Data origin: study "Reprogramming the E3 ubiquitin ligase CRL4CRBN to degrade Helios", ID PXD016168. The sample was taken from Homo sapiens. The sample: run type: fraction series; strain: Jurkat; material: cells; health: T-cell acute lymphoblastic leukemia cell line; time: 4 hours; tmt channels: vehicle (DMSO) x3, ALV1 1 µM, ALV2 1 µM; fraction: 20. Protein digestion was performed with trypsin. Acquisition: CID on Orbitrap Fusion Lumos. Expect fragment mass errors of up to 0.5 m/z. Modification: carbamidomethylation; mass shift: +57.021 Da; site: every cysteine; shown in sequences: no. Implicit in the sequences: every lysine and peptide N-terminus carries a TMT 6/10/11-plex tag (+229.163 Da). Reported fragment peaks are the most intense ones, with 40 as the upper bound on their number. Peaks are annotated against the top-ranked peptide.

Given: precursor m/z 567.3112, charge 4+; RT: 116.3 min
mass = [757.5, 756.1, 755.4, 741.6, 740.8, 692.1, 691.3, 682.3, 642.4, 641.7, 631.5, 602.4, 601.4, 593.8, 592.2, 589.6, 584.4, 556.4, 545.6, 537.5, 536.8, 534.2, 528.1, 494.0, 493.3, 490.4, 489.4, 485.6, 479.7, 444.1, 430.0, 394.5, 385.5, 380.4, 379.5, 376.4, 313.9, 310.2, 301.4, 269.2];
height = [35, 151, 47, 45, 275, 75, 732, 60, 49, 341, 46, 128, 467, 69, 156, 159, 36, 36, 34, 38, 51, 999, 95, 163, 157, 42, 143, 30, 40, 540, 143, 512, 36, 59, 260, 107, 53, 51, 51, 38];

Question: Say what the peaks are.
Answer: 376.4 [y1 +K]; 489.4 [y2 +L]; 757.5 [y4 +MH]; 379.5 [y4^2]; 534.2 [y7^2 +PPD]; 641.7 [y9^2 +SQ]; 691.3 [y10^2 +V]; 740.8 [y11^2 +V]; 601.4 [b3 +YAH]; 394.5 [b4^2 +W]; 444.1 [b5^2 +V]; 493.3 [b6^2 +V]; 528.1 [b7-18^2]; 592.2 [b8-18^2]; 490.4 [y2 13C]; 602.4 [b3 13C]

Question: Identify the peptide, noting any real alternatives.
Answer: YAHWVVSQPPDMHLK, 0.99

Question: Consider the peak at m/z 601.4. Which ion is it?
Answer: You are looking at b3 at m/z 601.4, which corresponds to the first 3 residues (YAH), charge 1+.

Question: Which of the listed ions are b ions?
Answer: b3, b4, b5 and b6.